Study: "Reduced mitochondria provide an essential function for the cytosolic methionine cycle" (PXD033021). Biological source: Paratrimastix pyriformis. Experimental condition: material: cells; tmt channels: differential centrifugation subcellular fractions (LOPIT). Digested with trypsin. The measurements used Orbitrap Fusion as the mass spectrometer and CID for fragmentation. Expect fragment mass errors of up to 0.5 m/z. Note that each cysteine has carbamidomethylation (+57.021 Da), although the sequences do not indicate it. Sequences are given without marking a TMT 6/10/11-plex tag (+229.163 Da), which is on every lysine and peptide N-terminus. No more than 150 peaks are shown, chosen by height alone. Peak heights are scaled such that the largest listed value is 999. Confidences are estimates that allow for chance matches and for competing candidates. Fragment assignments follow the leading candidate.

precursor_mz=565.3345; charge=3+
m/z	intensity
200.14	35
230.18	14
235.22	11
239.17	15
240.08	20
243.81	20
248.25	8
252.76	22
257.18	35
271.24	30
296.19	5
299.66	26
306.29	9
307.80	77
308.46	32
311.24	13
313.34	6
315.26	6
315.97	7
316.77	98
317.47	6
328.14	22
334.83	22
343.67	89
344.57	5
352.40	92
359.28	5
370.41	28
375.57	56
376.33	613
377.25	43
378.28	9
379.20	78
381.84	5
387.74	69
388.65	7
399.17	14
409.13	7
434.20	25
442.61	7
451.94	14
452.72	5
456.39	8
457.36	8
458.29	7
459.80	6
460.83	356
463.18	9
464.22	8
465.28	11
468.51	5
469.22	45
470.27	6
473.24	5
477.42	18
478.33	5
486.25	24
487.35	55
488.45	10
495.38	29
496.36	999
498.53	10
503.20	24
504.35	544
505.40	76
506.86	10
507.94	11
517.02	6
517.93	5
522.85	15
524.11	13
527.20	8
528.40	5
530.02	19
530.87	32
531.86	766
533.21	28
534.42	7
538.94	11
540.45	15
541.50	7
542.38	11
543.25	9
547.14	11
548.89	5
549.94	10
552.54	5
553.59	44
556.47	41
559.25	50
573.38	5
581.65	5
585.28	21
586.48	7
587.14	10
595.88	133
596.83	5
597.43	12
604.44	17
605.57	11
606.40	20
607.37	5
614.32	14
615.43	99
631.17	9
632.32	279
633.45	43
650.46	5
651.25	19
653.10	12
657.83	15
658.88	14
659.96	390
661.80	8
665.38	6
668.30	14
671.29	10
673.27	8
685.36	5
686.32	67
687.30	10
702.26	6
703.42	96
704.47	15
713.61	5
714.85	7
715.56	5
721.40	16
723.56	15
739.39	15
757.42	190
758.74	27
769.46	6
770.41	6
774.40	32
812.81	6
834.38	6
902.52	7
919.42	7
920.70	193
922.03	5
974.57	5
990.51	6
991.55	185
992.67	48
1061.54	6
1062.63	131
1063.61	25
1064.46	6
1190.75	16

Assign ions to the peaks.
376.33,y1 +K
504.35,y2 +Q
252.76,y2 2+
632.32,y3 +Q
316.77,y3 2+
703.42,y4 +A
352.40,y4 2+
774.40,y5 +A
387.74,y5 2+
469.22,y6 2+ +Y
585.28,b3 +IIE
343.67,b4 2+ +T
757.42,b5 +A
460.83,b6 2+ +Y
991.55,b7 +A
496.36,b7 2+
1062.63,b8 +A
531.86,b8 2+
595.88,b9 2+ +Q
659.96,b10 2+ +Q
615.43,y3-NH3
370.41,b5-H2O 2+
377.25,y1 iso1
505.40,y2 iso1
586.48,b3 iso1
633.45,y3 iso1
704.47,y4 iso1
992.67,b7 iso1
1063.61,b8 iso1

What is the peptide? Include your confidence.
IIETAYAAQQK (0.99)

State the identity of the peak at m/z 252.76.
That peak, m/z 252.76, is y2 2+: the last 2 residues (QK), charge 2+.

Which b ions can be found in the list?
b3, b4, b5, b6, b7, b8, b9 and b10.

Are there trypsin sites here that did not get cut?
Zero.

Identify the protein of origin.
Defective in cullin neddylation protein (PAPYR_403, A0ABQ8UZF0), residues 25 to 35.